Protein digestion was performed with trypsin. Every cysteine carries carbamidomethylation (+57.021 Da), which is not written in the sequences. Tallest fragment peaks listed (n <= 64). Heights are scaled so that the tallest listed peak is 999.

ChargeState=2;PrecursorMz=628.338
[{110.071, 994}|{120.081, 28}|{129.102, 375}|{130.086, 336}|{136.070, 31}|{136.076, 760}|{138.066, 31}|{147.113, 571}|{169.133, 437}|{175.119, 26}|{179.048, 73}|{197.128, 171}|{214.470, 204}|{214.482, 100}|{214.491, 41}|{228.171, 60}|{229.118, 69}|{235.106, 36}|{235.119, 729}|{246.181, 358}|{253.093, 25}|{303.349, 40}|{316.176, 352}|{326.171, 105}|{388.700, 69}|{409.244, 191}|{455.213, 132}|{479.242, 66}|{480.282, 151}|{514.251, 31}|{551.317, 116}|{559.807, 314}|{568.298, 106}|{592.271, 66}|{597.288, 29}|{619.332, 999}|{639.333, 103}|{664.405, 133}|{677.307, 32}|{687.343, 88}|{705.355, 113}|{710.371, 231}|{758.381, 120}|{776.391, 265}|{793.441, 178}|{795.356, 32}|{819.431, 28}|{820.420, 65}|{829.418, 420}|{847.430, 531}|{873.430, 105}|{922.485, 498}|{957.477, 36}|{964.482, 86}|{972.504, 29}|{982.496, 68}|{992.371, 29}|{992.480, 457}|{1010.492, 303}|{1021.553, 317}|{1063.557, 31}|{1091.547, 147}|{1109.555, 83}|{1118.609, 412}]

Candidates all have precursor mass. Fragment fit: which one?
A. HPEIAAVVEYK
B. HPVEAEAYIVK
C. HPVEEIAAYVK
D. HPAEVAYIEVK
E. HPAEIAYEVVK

C, namely HPVEEIAAYVK.

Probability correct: 99%
Assignments:
parent-H2O(2+) 619.332
immonium H 110.071
immonium Y 136.076
b_2 235.119
y_1 147.113
b_8 847.430
y_8 922.485
b_9-H2O 992.480
internal-PV-CO 169.133
b_8-H2O 829.418
y_10 1118.609
y_1-H2O 129.102
y_2 246.181
b_3-H2O 316.176
y_1-NH3 130.086
y_9 1021.553
y_10(2+) 559.807
b_9 1010.492
b_7 776.391
y_3 409.244
y_7 793.441
internal-PV 197.128
y_4 480.282
b_10-H2O 1091.547
y_6 664.405
internal-PVEE 455.213
b_7-H2O 758.381
y_5 551.317
b_6 705.355
internal-PVEEI 568.298
internal-PVE 326.171
internal-PVEEIA 639.333
b_6-H2O 687.343
b_10 1109.555
internal-VE 229.118
b_7(2+) 388.700
a_9 982.496
b_5 592.271
y_2-H2O 228.171
internal-AY 235.106
a_8 819.431